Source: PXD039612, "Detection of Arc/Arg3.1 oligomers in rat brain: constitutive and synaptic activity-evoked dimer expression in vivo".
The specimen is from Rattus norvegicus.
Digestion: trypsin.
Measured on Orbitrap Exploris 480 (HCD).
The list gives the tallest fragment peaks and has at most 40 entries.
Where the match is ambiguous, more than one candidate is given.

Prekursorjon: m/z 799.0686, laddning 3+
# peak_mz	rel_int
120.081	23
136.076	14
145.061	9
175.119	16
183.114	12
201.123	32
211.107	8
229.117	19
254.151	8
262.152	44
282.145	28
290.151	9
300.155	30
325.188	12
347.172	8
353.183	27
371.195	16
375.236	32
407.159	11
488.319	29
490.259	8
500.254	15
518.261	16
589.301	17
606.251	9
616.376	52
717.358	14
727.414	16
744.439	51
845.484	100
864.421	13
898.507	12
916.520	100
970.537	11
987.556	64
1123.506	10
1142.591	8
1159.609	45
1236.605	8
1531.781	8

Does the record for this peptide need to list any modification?
Yep: carbamidomethylation on D13.

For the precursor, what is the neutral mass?
It is 2394.184 Da, since (m/z − 1.00728) × 3 gives that value.

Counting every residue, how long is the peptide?
The peptide is 22 residues long.

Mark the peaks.
y1 +R = 175.119; y2 +S = 262.152; y3 +L = 375.236; y4 +L = 488.319; y5 +Q = 616.376; y6 +Q = 744.439; y7 +T = 845.484; y8 +A = 916.520; y9 +A = 987.556; y10 +D[Carbamidomethyl] = 1159.609; y14 = 1531.781; b2 +EV = 229.117; b3 +A = 300.155; b4 +A = 371.195; b5 +F = 518.261; b6 +A = 589.301; b7 +Q = 717.358; b8 +F = 864.421; b11 +GSD = 1123.506; b12 +L = 1236.605; y6-NH3 = 727.414; y8-H2O = 898.507; y9-NH3 = 970.537; y10-NH3 = 1142.591; b2-H2O = 211.107; b3-H2O = 282.145; b4-H2O = 353.183; b5-H2O = 500.254; a2 = 201.123; int(GS) = 145.061; int(AAF) = 290.151; int(FAQ) = 347.172; int(FGSD) = 407.159; F immonium = 120.081

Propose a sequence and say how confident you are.
EVAAFAQFGSDLD[Carbamidomethyl]AATQQLLSR
Chance of being right: 0.90

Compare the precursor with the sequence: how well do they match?
The calculated m/z equals 799.0678; accordingly, the error equals +1.0 ppm.

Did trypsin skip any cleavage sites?
It has none.